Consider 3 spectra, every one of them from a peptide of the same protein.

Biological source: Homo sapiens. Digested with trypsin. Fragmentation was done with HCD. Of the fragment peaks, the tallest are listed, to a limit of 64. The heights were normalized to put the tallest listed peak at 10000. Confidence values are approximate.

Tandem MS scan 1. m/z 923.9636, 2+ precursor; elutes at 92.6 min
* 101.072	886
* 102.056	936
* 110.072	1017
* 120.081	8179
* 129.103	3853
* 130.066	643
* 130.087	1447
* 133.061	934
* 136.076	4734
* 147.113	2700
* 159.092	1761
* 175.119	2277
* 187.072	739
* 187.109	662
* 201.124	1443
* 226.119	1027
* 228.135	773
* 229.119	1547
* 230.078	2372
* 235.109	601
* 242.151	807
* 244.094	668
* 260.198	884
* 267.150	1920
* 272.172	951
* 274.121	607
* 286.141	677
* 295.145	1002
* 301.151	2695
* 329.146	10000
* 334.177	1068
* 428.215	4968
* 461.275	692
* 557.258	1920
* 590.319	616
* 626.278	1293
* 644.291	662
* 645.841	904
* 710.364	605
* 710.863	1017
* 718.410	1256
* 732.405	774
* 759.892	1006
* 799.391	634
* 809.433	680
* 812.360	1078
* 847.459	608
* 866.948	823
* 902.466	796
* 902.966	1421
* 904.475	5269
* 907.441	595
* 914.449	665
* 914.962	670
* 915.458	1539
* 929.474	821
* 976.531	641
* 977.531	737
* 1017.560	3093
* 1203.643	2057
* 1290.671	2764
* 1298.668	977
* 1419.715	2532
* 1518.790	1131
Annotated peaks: y1 at 147.113; y2 at 260.198; y4 at 461.275; y5 at 590.319; y6 at 718.410; y7 at 847.459; y8 at 904.475; y9 at 1017.560; y10 at 1203.643; y11 at 1290.671; y11^2 at 645.841; y12 at 1419.715; y12^2 at 710.364; y13 at 1518.790; y13^2 at 759.892; y14^2 at 809.433; y15^2 at 866.948; b2 at 230.078; b3 at 329.146; b4 at 428.215; b5 at 557.258; b6 at 644.291; y1-H2O at 129.103; y1-NH3 at 130.087; b6-H2O at 626.278; b7-H2O at 812.360; a3 at 301.151; parent-H2O^2 at 914.962; parent-NH3^2 at 915.458; int GE at 187.072; int SL at 201.124; int VE at 229.119; int EN at 244.094; int SW at 274.121; imm. E at 102.056; imm. W at 159.092; y12^2 isotope at 710.863
Likeliest peptide: (+43.01)-ADVVESWIGEKENSLK, very strong, 99%

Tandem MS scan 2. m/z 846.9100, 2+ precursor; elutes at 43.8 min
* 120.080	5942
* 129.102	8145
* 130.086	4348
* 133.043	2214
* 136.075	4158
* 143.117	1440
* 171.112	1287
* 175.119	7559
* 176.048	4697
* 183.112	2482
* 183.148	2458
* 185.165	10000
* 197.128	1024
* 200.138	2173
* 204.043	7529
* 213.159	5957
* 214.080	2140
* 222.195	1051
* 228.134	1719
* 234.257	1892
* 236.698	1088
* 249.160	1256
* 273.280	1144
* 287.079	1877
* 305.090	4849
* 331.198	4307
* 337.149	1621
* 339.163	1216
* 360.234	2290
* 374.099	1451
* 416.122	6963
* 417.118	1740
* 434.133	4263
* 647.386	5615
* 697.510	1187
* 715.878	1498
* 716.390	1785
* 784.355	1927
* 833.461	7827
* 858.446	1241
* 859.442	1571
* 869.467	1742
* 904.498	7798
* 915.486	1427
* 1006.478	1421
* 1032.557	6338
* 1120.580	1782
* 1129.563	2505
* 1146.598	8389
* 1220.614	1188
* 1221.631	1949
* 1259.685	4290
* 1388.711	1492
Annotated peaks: y1 at 175.119; y3 at 360.234; y6 at 647.386; y7 at 833.461; y8 at 904.498; y9 at 1032.557; y10 at 1146.598; y11 at 1259.685; b1 at 204.043; b2 at 305.090; b3 at 434.133; y10-NH3 at 1129.563; b2-H2O at 287.079; b3-H2O at 416.122; a1 at 176.048; int LG-CO at 143.117; int LG at 171.112; int LN-CO at 200.138; int LN at 228.134; imm. C(cam) at 133.043
Likeliest peptide: (+43.01)-C(+57.02)TELNQAWSSLGKR, very strong, 99%

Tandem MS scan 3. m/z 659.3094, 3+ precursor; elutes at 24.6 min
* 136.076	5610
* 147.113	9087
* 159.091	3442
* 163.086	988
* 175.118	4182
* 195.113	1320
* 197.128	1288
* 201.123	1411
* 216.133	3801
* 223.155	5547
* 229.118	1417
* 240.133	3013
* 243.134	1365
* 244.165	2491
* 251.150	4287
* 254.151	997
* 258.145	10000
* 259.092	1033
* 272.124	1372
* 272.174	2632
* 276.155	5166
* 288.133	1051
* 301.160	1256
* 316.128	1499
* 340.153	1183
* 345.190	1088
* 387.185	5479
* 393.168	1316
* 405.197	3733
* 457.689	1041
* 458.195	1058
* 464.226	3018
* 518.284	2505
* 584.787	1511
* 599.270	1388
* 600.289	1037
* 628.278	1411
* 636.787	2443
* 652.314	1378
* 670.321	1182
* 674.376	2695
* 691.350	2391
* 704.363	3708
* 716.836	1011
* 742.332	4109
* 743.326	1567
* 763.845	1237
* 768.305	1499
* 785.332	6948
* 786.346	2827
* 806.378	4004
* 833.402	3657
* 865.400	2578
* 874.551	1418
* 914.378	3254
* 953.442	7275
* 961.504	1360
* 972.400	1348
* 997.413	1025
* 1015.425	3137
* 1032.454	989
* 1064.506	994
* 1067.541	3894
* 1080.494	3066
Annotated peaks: y1 at 147.113; y2 at 276.155; y3 at 405.197; y4 at 518.284; y5 at 704.363; y6 at 833.402; y7 at 961.504; b4 at 599.270; b6 at 785.332; b6^2 at 393.168; b7 at 914.378; b7^2 at 457.689; b8 at 1015.425; b10^2 at 636.787; y2-H2O at 258.145; y3-H2O at 387.185; b6-NH3 at 768.305; b8-H2O at 997.413; b10-NH3^2 at 628.278; a1 at 163.086; int IE at 243.134; int EE at 259.092; int EW-CO at 288.133; int EW at 316.128; imm. W at 159.091; b7^2 isotope at 458.195
Likeliest peptide: (+43.01)-FHRDADETKEWIEEK, very strong, 99%

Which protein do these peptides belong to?
Spectrin alpha chain, non-erythrocytic 1 (SPTAN1, Q13813).